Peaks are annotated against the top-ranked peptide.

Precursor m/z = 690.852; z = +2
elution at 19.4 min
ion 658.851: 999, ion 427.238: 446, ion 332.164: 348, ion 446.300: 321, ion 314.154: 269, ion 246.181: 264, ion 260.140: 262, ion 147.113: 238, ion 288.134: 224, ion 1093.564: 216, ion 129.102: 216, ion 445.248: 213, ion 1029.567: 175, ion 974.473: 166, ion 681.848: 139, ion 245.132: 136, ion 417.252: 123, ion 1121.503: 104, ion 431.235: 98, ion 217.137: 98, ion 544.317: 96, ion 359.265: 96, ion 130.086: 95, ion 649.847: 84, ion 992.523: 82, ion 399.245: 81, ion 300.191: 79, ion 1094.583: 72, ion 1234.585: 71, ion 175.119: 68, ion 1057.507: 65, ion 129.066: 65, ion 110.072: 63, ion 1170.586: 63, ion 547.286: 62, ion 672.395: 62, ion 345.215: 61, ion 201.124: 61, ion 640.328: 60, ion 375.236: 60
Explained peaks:
- precursor-64^2, 658.851
- a2, 260.140
- y1, 147.113
- b2, 288.134
- y9, 1093.564
- y1-18, 129.102
- y9-64, 1029.567
- b8, 974.473
- precursor-18^2, 681.848
- b9, 1121.503
- y1-17, 130.086
- y8, 992.523
- b10, 1234.585
- b9-64, 1057.507
- b10-64, 1170.586
- y9^2, 547.286
- y10^2, 640.328
Proposed peptide: TWTSLRNDM(ox)IK
Reliability: almost certain, 99%
Mods: oxidation on M9
Molecular formula: C59H97N17O19S
Monoisotopic mass: 1379.6867 Da
Bond coverage: 6 of 10
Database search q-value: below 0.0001
From protein: Uncharacterized protein (Amuc_1230, B2URH0)
Position in protein: 51-61
Organism: Akkermansia muciniphila
Precursor neutral mass: 1379.689 Da

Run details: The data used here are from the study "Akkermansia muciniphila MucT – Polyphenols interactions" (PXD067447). Species of origin: Akkermansia muciniphila ATCC BAA-835. Sample conditions: strain: MucT (ATCC BAA-835); material: cells; medium: basal medium; treatment: vehicle control; time: 21 h. Digestion protease: trypsin. Acquired on Orbitrap Exploris 480 with HCD.